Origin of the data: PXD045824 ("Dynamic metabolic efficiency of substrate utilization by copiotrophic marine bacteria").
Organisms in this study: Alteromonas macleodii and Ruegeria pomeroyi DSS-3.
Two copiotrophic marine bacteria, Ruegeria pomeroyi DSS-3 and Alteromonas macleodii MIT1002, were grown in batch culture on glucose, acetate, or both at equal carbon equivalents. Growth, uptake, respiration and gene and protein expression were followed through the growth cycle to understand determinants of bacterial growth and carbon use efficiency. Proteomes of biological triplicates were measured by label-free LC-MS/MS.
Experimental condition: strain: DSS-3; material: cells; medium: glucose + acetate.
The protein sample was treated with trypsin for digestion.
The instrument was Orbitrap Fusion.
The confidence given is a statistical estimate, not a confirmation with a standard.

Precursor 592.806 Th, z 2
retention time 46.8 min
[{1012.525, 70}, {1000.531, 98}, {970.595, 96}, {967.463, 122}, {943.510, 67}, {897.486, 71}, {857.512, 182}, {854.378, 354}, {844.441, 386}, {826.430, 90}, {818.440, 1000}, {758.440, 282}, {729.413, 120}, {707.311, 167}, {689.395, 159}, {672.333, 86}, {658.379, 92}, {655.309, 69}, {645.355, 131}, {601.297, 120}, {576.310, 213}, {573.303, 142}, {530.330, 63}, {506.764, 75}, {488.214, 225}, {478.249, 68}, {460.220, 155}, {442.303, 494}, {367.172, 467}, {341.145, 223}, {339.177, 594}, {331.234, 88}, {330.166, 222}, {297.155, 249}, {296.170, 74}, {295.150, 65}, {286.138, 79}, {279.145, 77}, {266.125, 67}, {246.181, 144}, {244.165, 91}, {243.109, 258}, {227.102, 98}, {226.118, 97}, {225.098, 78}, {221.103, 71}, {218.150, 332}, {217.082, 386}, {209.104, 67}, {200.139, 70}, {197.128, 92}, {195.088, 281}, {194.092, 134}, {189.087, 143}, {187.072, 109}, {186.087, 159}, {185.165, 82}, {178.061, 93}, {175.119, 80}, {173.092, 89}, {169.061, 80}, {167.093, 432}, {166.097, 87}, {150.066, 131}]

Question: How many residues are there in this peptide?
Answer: 11 amino acid residues.

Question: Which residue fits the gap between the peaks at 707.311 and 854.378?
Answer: The spacing of 147.067 matches phenylalanine (F), whose residue mass is 147.068.

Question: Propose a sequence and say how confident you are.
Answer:
  TAGHPENFLAK (prob. 0.99)

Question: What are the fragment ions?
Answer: 173.092 -> b2 | 200.139 -> y2-H2O | 218.150 -> y2 | 266.125 -> internal-AGH | 331.234 -> y3 | 339.177 -> a4 | 341.145 -> internal-PEN | 367.172 -> b4 | 478.249 -> y8++ | 488.214 -> internal-PENF | 506.764 -> y9++ | 601.297 -> internal-PENFL | 672.333 -> internal-PENFLA | 707.311 -> b7 | 818.440 -> y7 | 854.378 -> b8 | 967.463 -> b9 | 1012.525 -> y9
Probable second peptide in the scan: ANGVDATDPVVK, 2+, precursor 593.31. Ions: 186.087 -> b2 | 243.109 -> b3 | 246.181 -> y2 | 442.303 -> y4 | 658.379 -> y6 | 729.413 -> y7 | 844.441 -> y8 | 943.510 -> y9 | 1000.531 -> y10